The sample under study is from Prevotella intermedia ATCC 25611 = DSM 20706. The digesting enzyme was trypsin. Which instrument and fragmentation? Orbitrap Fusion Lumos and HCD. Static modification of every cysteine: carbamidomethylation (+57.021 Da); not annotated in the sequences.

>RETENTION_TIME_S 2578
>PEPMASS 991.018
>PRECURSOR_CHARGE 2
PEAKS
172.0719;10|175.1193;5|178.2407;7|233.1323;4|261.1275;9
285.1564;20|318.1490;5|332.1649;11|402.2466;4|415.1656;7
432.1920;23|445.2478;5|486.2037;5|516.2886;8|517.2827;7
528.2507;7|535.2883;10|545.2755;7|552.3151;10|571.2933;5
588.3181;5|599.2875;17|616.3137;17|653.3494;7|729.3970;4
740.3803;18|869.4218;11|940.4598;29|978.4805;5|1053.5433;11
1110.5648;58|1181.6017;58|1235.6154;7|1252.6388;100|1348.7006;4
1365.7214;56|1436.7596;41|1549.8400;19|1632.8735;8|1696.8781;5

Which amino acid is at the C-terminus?
Arginine, symbol R.

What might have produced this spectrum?
1. NGIM[+15.9949]LAIAAGIAESHNLNR (prob. 0.99)

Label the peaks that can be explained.
  172.0719 b2+
  175.1193 y1+
  233.1323 int IM[+15.9949]-CO
  261.1275 int IM[+15.9949]
  285.1564 b3+
  318.1490 int GIM[+15.9949]
  332.1649 int M[+15.9949]LA
  402.2466 y3+
  415.1656 b4-NH3+
  432.1920 b4+
  445.2478 int IM[+15.9949]LA
  516.2886 y4+
  517.2827 a5+
  528.2507 b5-NH3+
  545.2755 b5+
  552.3151 b6-CH4SO+
  588.3181 a6+
  599.2875 b6-NH3+
  616.3137 b6+
  653.3494 y5+
  729.3970 b7+
  740.3803 y6+
  869.4218 y7+
  940.4598 y8+
  1053.5433 y9+
  1110.5648 y10+
  1181.6017 y11+
  1235.6154 y12-NH3+
  1252.6388 y12+
  1348.7006 y13-NH3+
  1365.7214 y13+
  1436.7596 y14+
  1549.8400 y15+
  1632.8735 y16-CH4SO+
  1696.8781 y16+

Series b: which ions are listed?
b2, b3, b4, b5, b6 and b7.